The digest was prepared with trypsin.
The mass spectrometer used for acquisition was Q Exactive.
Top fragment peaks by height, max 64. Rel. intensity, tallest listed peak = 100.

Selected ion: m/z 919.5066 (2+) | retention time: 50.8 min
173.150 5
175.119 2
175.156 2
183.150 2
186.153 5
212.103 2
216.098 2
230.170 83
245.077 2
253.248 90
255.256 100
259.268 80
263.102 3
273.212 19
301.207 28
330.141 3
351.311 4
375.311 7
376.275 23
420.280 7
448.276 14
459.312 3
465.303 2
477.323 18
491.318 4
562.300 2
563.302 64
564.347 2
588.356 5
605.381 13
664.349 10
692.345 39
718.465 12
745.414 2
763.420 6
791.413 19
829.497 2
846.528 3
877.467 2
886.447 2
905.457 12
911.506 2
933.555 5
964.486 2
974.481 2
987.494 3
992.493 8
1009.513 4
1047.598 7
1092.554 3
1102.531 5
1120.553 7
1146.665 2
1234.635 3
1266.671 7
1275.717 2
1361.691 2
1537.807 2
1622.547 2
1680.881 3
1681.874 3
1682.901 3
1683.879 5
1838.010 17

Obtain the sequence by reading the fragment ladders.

The 2+ precursor ion, m/z 919.5066, has neutral mass 1836.999 Da.

y series, C-terminal end first, starting from the mass of water plus a proton (19.018):
y1 376.275: +357.257 = K(+229.16)
y2 477.323: +101.048 = T
y3 605.381: +128.058 = Q
y4 718.465: +113.084 = L/I
y5 846.528: +128.063 = Q
y6 933.555: +87.027 = S
y7 1047.598: +114.043 = N
y8 1146.665: +99.067 = V
y9 1275.717: +129.052 = E
y11 1537.807: +262.090 = maybe D + F, or M + M; order not shown
Remainder from the last y ion to MH+: 300.20 = A with the terminal +229.16

For the b series, read from the N-terminus and start from a proton (1.007):
b1 301.207: +300.200 = A with the terminal +229.16
b2 448.276: +147.069 = F
b3 563.302: +115.026 = D
b4 692.345: +129.043 = E
b5 791.413: +99.068 = V
b6 905.457: +114.044 = N
b7 992.493: +87.036 = S
b8 1120.553: +128.060 = Q
b10 1361.691: +241.138 = maybe L/I + Q; order not shown
Last b -> MH+ - H2O (whole peptide): 458.30 = maybe K(+229.16) + T; order not shown

Spectrum assigned to (+229.16)-AFDEVNSQLQTK(+229.16) (calc. 1836.999 Da). Caveat: nothing in these steps tells L from I.

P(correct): 0.99
Peak assignments: SQ internal at 216.098 | intact tag at 230.170 | DE internal at 245.077 | FD internal at 263.102 | a1 at 273.212 | b1 at 301.207 | NSQ internal at 330.141 | y1 at 376.275 | a2 at 420.280 | b2 at 448.276 | y2-H2O at 459.312 | y2 at 477.323 | b3 at 563.302 | y3-NH3 at 588.356 | y3 at 605.381 | a4 at 664.349 | b4 at 692.345 | y4 at 718.465 | a5 at 763.420 | b5 at 791.413 | y5-NH3 at 829.497 | y5 at 846.528 | a6 at 877.467 | b6 at 905.457 | y6 at 933.555 | b7-H2O at 974.481 | b7 at 992.493 | y7 at 1047.598 | a8 at 1092.554 | b8-H2O at 1102.531 | b8 at 1120.553 | y8 at 1146.665 | y9 at 1275.717 | b10 at 1361.691 | y11 at 1537.807 | parent at 1838.010